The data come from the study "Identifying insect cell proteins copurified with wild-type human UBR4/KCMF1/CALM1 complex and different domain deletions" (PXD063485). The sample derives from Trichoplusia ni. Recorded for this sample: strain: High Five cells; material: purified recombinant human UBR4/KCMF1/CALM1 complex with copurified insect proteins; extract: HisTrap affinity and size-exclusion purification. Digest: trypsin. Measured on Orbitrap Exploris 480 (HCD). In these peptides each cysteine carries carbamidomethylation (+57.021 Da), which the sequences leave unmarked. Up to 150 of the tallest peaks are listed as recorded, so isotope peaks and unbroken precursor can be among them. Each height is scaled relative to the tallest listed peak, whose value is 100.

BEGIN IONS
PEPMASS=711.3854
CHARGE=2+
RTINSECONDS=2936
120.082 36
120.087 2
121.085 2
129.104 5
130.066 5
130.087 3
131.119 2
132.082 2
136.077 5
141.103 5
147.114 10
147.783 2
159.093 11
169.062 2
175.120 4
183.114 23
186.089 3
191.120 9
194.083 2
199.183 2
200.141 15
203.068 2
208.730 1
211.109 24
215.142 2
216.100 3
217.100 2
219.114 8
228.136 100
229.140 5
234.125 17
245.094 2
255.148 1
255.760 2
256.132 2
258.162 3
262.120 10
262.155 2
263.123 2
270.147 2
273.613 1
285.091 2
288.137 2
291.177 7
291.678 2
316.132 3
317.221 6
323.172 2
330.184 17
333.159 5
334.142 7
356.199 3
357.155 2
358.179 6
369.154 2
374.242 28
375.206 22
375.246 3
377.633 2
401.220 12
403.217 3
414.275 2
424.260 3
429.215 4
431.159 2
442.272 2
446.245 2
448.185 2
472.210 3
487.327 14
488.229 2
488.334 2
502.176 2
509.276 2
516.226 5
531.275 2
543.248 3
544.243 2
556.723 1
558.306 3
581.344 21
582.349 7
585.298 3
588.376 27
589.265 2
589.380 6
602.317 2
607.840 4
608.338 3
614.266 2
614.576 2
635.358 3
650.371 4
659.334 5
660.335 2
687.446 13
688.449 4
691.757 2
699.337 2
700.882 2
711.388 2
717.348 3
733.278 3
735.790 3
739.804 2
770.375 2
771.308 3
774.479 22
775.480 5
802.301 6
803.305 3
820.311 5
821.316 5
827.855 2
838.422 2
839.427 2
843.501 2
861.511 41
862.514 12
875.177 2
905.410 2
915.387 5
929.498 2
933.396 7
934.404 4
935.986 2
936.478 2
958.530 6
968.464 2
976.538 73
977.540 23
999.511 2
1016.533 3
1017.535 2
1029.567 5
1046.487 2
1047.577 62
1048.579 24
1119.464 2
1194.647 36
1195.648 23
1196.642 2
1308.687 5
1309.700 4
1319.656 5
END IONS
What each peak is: 147.114 y1; 317.221 y3; 374.242 y4; 487.327 y5; 588.376 y6; 687.446 y7; 774.479 y8; 861.511 y9; 976.538 y10; 1047.577 y11; 1194.647 y12; 1308.687 y13; 228.136 b2; 375.206 b3; 446.245 b4; 129.104 y1-H2O; 130.087 y1-NH3; 843.501 y9-H2O; 958.530 y10-H2O; 1029.567 y11-H2O; 211.109 b2-NH3; 358.179 b3-NH3; 429.215 b4-NH3; 544.243 b5-NH3; 200.141 a2; 711.388 prec++; 191.120 internal-FA-CO; 203.068 internal-DS; 215.142 internal-TL; 219.114 internal-FA; 234.125 internal-NF-CO; 262.120 internal-NF; 333.159 internal-NFA; 334.142 internal-FAD; 448.185 internal-NFAD; 120.082 F immonium; 121.085 F immonium iso1; 229.140 b2 iso1; 263.123 internal-NF iso1; 375.246 y4 iso1; 488.334 y5 iso1; 589.380 y6 iso1; 688.449 y7 iso1; 775.480 y8 iso1; 862.514 y9 iso1; 977.540 y10 iso1; 1048.579 y11 iso1; 1195.648 y12 iso1; 1196.642 y12 iso2; 1309.700 y13 iso1
Call: LNFADSSVTLGGIK
Posterior probability: 99%
Lower-ranked matches: n/a
Mods: none; Precursor mass error: +0.0 ppm; Explained intensity: 70%; Bond coverage: 12 of 13; Organism: Trichoplusia ni